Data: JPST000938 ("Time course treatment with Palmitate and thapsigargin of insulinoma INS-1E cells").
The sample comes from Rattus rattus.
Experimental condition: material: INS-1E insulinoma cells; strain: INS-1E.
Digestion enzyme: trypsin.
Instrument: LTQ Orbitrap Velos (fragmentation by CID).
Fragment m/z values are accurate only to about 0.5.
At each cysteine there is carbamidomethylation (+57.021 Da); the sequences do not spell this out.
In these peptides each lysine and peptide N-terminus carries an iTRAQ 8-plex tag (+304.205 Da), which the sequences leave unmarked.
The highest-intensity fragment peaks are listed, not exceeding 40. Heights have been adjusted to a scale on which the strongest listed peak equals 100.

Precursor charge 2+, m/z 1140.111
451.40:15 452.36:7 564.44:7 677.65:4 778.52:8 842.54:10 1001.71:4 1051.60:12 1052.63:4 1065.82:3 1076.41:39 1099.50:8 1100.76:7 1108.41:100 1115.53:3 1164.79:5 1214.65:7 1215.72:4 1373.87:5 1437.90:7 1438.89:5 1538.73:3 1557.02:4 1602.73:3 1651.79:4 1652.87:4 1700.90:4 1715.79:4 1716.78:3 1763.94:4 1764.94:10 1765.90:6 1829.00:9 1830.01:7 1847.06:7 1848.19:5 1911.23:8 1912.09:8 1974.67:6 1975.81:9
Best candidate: FM(+15.99)QDASDVM(+15.99)QLLLK
Posterior probability: 99%
Mods: oxidation on M2 and oxidation on M9
Elemental formula: C86[13C]14H167N23[15N]2O30S2
Matched intensity: 28%
Backbone bonds with an ion: 7 of 13
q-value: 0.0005
Fragment matches: 451.40 is y1 | 564.44 is y2 | 677.65 is y3 | 1065.82 is y6 | 1164.79 is y7 | 1437.90 is y10 | 452.36 is b1 | 842.54 is b4 | 1115.53 is b7 | 1214.65 is b8 | 1602.73 is b11 | 1715.79 is b12 | 1829.00 is b13 | 1215.72 is b8 13C | 1438.89 is y10 13C | 1716.78 is b12 13C | 1830.01 is b13 13C